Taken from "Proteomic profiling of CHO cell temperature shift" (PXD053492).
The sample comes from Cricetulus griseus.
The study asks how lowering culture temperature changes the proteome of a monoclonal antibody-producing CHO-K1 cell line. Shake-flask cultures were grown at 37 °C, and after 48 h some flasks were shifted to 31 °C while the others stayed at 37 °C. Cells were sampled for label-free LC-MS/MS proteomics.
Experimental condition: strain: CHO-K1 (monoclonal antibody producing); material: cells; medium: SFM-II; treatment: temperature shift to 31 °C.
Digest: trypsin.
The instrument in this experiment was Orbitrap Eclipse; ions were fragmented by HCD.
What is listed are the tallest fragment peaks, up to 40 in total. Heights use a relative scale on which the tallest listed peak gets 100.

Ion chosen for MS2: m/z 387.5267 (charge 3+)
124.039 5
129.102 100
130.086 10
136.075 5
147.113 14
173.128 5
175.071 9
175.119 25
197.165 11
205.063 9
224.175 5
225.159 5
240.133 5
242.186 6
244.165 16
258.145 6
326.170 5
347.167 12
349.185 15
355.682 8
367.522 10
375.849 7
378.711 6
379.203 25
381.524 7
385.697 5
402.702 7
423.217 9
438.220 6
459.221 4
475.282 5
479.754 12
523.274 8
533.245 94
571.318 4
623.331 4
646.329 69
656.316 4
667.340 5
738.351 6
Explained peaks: 147.113: y1, 423.217: y3, 479.754: y7++, 523.274: y8++, 349.185: y8+++, 738.351: b6, 129.102: y1-H2O, 130.086: y1-NH3, 258.145: y2-H2O, 175.071: a2, 381.524: parent-H2O+++
Matches:
1) DSLREHFEK - fairly confident, 90%
Modified residues: none; Error: -3.4 ppm; Intensity explained: 34%; Backbone bonds with an ion: 4 of 8; Precursor neutral mass: 1159.558 Da